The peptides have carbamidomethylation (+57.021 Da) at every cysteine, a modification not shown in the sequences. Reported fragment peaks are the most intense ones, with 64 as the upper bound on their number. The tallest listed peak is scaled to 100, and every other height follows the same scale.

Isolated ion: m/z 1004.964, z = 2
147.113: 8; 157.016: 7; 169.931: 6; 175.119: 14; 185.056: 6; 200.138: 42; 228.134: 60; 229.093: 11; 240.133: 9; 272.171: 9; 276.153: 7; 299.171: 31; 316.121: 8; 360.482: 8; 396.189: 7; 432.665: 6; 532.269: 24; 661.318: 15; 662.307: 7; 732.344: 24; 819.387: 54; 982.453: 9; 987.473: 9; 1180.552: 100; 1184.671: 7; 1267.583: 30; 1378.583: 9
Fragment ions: [(1180.552, "y10"), (228.134, "b2"), (819.387, "y7"), (200.138, "a2"), (299.171, "b3"), (1267.583, "y11"), (532.269, "y4"), (732.344, "y6"), (661.318, "y5"), (229.093, "int. NN"), (982.453, "y8"), (147.113, "y1"), (396.189, "b4-17"), (276.153, "y2")]
Likeliest peptide: NLANNSQSPTYSAEQQEK
Match confidence: high, 99%
Modified residues: none; Molecular formula: C82H129N25O34; Share of listed intensity explained: 80%; Backbone bonds with an ion: 11 of 17; Neutral mass: 2007.913 Da

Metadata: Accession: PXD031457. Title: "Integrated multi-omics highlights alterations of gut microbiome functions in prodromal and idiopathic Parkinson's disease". Recorded for this sample: organism: human gut metagenome; material: feces. The digesting enzyme was trypsin. Which instrument? Q Exactive HF.